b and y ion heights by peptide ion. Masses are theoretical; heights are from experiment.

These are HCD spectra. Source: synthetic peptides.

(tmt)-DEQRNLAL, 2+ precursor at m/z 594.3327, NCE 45
132.10 27 y1
203.14 21 y2
345.20 100 b1
379.70 71 b4++
436.72 44 b5++
474.24 71 b2
528.79 7 b7++
602.30 39 b3
714.43 20 y6
758.40 2 b4
843.47 25 y7
872.44 2 b5

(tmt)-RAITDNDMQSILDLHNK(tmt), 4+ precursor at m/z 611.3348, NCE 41
193.64 3 b1++
314.19 40 y3++
336.22 2 b4++
370.73 11 y4++
376.28 49 y1
386.27 4 b1
393.74 42 b5++
428.25 3 y5++
450.76 6 b6++
484.79 3 y6++
490.32 88 y2
508.27 100 b7++
573.79 22 b8++
627.38 25 y3
637.82 40 b9++
681.34 36 b10++
737.88 4 b11++
740.46 7 y4
786.47 10 b5
794.42 3 b12++
851.94 13 b13++
855.49 8 y5
900.51 3 b6
968.57 3 y6
1015.54 12 b7
1146.58 7 b8
1361.67 3 b10

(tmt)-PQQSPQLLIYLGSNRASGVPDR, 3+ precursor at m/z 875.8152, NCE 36
175.12 100 y1
387.20 17 y3
455.28 21 b2
486.25 3 y9++
583.34 28 b3
614.82 7 y12++
630.32 10 y6
670.37 52 b4
696.35 3 y13++
701.36 14 y7
752.90 7 y14++
809.44 7 y15++
895.48 52 b6
963.04 7 b15++
978.54 38 y18++
1008.57 31 b7
1022.05 24 y19++
1070.59 14 b18++
1086.08 17 y20++
1115.56 7 y11
1120.12 14 b19++
1121.65 31 b8
1150.11 7 y21++
1168.65 7 b20++
1226.16 86 b21++
1397.80 7 b10

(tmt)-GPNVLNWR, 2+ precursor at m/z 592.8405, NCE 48
175.12 55 y1
287.19 37 b1
361.20 16 y2
384.24 4 b2
475.24 9 y3
498.29 100 b3
588.33 8 y4
597.36 53 b4
687.39 5 y5
710.44 9 b5
801.44 3 y6
824.48 6 b6
898.49 4 y7

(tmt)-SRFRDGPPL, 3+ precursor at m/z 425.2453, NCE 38
132.10 7 y1
229.15 100 y2
237.16 21 b2++
326.21 43 y3
383.23 14 y4
388.74 64 b4++
446.25 50 b5++
474.76 21 b6++
523.29 7 b7++
620.37 7 b3
801.43 7 y7